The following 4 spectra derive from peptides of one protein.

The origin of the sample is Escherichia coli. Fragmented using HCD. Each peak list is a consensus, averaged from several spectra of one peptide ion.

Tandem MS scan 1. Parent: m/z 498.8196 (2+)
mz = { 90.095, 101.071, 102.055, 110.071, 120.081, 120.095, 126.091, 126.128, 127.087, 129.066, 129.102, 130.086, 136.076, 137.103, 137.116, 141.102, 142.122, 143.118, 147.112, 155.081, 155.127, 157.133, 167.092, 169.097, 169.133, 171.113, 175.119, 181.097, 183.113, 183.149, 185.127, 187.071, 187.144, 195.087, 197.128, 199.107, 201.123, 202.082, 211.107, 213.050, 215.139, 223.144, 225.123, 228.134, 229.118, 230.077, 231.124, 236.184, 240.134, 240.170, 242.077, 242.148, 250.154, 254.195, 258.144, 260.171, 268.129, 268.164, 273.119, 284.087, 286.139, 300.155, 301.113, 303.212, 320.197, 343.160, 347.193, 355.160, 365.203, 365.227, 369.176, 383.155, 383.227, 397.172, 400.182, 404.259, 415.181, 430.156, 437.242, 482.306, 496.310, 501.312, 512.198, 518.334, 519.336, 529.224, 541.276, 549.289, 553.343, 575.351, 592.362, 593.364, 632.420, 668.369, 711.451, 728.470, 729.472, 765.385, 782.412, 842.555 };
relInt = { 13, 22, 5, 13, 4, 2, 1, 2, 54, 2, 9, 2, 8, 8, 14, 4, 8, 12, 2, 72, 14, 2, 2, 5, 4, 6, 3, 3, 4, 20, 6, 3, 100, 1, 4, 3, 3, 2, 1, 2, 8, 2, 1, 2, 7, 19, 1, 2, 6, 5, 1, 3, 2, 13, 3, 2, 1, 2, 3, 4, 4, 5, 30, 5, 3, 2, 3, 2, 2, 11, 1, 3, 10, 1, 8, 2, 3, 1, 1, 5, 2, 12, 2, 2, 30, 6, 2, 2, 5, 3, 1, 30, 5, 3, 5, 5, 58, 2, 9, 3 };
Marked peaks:
155.127  y1
519.336  y4
260.171  y4++
632.420  y5
729.472  y6
842.555  y7
155.081  b2
268.164  b3
575.351  b6
137.116  y1-H2O
250.154  b3-H2O
127.087  a2
240.170  a3
518.334  internal PIPLP
Leading candidate: GPIPLPTR(+10)K(+8)
Conf.: almost certain, 99%

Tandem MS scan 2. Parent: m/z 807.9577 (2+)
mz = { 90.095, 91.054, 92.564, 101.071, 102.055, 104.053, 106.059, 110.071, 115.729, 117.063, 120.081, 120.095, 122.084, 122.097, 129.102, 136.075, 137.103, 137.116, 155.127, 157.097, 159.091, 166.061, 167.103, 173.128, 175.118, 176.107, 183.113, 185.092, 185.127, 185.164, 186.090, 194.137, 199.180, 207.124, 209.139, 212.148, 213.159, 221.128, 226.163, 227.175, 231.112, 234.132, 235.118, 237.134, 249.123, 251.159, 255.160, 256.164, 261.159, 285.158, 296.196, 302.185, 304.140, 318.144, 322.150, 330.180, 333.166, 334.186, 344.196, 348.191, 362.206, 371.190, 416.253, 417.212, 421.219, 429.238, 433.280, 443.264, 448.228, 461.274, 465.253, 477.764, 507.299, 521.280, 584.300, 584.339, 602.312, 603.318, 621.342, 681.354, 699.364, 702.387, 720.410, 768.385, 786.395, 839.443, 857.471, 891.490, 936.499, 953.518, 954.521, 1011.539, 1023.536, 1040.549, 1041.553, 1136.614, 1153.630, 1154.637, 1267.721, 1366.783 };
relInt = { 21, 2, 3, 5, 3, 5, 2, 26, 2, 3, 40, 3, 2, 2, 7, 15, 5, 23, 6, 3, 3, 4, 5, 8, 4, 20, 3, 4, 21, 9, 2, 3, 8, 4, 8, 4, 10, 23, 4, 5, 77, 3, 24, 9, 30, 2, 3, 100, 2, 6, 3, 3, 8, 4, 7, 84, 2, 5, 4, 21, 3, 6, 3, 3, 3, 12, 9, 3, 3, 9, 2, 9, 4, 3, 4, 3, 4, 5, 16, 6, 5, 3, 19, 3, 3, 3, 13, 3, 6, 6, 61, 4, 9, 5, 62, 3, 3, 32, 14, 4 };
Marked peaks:
185.127  y1
256.164  y2
371.190  y3
507.299  y4
621.342  y5
720.410  y6
857.471  y7
429.238  y7++
954.521  y8
477.764  y8++
1041.553  y9
521.280  y9++
1154.637  y10
1267.721  y11
1366.783  y12
249.123  b2
348.191  b3
461.274  b4
1023.536  y9-H2O
231.112  b2-H2O
330.180  b3-H2O
443.264  b4-H2O
221.128  a2
433.280  a4
157.097  internal SP-CO
185.092  internal SP
185.164  internal VL-CO
199.180  internal LI-CO
207.124  internal PH-CO
209.139  internal HV-CO
213.159  internal VL
227.175  internal LI
235.118  internal PH
237.134  internal HV
251.159  internal NK(+8)
304.140  internal SPH-H2O
322.150  internal SPH
334.186  internal PHV
421.219  internal SPHV
448.228  internal PHVN
465.253  internal VNK(+8)D
584.339  internal PHVNK(+8)
699.364  internal PHVNK(+8)D
110.071  imm. H
120.081  imm. F
Leading candidate: FTVLISPHVNK(+8)DAR(+10)
Conf.: almost certain, 99%

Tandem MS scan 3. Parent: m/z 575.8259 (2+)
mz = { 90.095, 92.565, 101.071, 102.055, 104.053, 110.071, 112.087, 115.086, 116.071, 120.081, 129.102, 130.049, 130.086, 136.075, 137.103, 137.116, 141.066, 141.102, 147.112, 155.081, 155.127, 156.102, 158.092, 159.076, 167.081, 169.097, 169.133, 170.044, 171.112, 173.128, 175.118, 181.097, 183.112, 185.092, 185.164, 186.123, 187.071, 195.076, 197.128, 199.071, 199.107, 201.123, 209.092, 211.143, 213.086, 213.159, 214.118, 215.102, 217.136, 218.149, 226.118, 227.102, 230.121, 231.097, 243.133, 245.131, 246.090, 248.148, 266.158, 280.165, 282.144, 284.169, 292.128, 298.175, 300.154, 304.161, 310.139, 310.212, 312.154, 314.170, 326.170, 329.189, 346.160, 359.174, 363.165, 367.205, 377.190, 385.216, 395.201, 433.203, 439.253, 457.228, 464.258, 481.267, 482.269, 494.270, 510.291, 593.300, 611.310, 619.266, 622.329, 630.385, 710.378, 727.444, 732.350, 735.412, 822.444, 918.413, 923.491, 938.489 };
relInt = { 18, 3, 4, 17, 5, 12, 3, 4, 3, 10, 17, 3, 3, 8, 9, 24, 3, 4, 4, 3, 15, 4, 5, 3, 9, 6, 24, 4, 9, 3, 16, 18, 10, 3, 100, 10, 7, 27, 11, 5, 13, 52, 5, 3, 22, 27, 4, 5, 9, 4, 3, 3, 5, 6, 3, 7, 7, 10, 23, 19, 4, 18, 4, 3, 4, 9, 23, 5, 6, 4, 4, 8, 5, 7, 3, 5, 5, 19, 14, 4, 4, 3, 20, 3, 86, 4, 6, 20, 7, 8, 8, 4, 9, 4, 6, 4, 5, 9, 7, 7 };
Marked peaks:
155.127  y1
284.169  y2
385.216  y3
482.269  y4
611.310  y5
710.378  y6
938.489  y8
213.159  b2
137.116  y1-H2O
266.158  y2-H2O
367.205  y3-H2O
464.258  y4-H2O
593.300  y5-H2O
185.164  a2
326.170  internal VEP
439.253  internal IVEP
457.228  internal DIVE
102.055  imm. E
Leading candidate: LVDIVEPTEK(+8)
Conf.: almost certain, 99%

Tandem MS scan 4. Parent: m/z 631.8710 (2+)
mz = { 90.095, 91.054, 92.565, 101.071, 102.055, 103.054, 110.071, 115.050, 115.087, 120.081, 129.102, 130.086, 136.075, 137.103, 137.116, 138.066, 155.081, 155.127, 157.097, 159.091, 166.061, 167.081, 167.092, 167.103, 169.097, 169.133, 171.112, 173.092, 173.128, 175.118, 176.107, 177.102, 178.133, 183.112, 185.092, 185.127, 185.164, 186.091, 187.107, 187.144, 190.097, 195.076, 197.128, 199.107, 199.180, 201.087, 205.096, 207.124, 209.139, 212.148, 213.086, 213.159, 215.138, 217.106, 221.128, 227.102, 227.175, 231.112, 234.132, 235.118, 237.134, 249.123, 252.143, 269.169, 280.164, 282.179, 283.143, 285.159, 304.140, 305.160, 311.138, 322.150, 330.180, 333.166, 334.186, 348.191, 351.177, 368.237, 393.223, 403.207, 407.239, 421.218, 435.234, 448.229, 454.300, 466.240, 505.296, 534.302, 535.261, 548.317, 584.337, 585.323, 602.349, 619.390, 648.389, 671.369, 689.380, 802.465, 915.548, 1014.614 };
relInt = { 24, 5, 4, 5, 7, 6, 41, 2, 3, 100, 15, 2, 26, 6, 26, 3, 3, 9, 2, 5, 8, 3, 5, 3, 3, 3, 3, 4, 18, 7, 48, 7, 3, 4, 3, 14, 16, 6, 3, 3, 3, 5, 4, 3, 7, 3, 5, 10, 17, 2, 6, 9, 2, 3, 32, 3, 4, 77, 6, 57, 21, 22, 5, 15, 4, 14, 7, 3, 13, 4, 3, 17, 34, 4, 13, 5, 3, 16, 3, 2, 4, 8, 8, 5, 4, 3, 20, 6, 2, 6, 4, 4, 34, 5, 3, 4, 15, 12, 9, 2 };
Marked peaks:
155.127  y1
269.169  y2
368.237  y3
505.296  y4
602.349  y5
689.380  y6
802.465  y7
915.548  y8
1014.614  y9
249.123  b2
348.191  b3
137.116  y1-H2O
252.143  y2-NH3
585.323  y5-NH3
671.369  y6-H2O
393.223  y7-NH3++
231.112  b2-H2O
330.180  b3-H2O
221.128  a2
157.097  internal SP-CO
167.081  internal SP-H2O
185.092  internal SP
185.164  internal VL-CO
199.180  internal LI-CO
207.124  internal PH-CO
209.139  internal HV-CO
213.159  internal VL
227.175  internal LI
235.118  internal PH
237.134  internal HV
304.140  internal SPH-H2O
322.150  internal SPH
334.186  internal PHV
351.177  internal HVN
421.218  internal SPHV
435.234  internal ISPH
448.229  internal PHVN
110.071  imm. H
120.081  imm. F
Leading candidate: FTVLISPHVNK(+8)
Conf.: almost certain, 99%

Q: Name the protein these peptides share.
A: Small ribosomal subunit protein uS10 (rpsJ, P0A7R5).

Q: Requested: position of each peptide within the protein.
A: GPIPLPTRK (38-46), FTVLISPHVNK (49-59), FTVLISPHVNKDAR (49-62), LVDIVEPTEK (73-82).

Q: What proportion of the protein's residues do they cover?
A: Covered: 33 of 103 residues = 32%.